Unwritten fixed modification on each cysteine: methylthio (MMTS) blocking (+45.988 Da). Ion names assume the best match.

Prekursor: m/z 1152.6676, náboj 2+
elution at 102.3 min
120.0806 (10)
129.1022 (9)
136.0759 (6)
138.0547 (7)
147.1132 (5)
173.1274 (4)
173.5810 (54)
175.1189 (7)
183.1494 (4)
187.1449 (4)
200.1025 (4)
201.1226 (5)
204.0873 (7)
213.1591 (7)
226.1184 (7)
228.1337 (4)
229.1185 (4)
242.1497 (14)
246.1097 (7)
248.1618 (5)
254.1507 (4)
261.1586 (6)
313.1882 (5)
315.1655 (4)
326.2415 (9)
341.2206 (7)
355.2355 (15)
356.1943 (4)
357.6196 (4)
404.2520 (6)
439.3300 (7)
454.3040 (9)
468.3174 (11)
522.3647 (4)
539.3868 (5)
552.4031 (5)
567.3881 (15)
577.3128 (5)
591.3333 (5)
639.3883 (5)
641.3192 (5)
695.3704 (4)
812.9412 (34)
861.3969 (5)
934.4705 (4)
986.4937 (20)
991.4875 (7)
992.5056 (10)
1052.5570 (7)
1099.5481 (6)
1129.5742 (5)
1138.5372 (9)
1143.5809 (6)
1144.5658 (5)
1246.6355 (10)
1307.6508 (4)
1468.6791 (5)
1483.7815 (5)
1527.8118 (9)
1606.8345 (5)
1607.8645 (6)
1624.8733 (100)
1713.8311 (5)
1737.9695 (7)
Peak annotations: 175.1189 is y1; 986.4937 is y9; 1246.6355 is y11; 1527.8118 is y14; 1624.8733 is y15; 812.9412 is y15++; 1737.9695 is y16; 242.1497 is b2; 355.2355 is b3; 454.3040 is b4; 567.3881 is b5; 200.1025 is internal AQ; 201.1226 is internal VE-CO; 213.1591 is internal LV; 229.1185 is internal VE; 261.1586 is internal LF; 341.2206 is internal QLV; 439.3300 is internal LVLL; 639.3883 is internal PPALFI; 120.0806 is Imm-F
Plausible peptides: {"LQLVLLPPALFIPAVESEAQR": 0.90}
Elemental formula: C108H178N26O29; Matched intensity: 50%; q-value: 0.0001; Protein match: Dipeptidyl peptidase 9 (Dpp9, Q8BVG4); Organism: Mus musculus; Residues whose order the peaks leave open: L1-Q2, P8-L10, F11-I12, P13-Q20

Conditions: Origin (species): Mus musculus. Sample conditions: material: lacrimal gland; strain: BALB/c; health: healthy control; time: 38 weeks of age; extract: urea lysate, S-Trap tryptic digest. The proteins underwent trypsin digestion. Setup: Orbitrap Fusion ETD, HCD.